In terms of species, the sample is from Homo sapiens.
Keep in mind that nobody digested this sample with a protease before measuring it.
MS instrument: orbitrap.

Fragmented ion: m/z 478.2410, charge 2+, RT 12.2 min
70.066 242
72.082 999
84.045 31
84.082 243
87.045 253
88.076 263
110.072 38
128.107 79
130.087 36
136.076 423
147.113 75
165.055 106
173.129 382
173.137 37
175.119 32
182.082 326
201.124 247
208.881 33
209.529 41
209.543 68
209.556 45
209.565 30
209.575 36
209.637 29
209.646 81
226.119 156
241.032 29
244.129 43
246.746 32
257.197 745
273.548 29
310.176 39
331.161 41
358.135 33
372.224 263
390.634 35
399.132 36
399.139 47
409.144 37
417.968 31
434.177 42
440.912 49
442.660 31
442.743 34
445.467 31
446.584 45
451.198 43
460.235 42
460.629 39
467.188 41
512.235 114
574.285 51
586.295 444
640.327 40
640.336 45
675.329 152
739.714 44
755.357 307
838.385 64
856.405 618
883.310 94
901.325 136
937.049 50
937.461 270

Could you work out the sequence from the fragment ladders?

From precursor m/z 478.2410 and charge 2+, the neutral mass comes to 954.467 Da.

y-ion ladder, read starting at the C-terminus, from H2O plus a proton (19.018):
y1 182.082: +163.064 = Y
y2 310.176: +128.094 = K
y4 512.235: +202.059 = maybe A + M, or C + V, or D + S; order not shown
y5 640.327: +128.092 = K
y6 755.357: +115.030 = D
y7 856.405: +101.048 = T
End of the y ladder to MH+: 99.07 = V

Sequence with mass gaps: VTDK(202.059 Da)KY.

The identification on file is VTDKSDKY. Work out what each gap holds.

- SD: calculated 202.059, observed 202.059
The peptide's calculated mass is 954.466 Da.

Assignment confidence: 0.99
Fragment ions: imm. V = 72.082, imm. K-NH3 = 84.082, imm. Y = 136.076, a2 = 173.129, y1 = 182.082, b2 = 201.124, int(DK) = 244.129, y2 = 310.176, int(DKS) = 331.161, y4 = 512.235, y5 = 640.327, y6 = 755.357, y7-H2O = 838.385, y7 = 856.405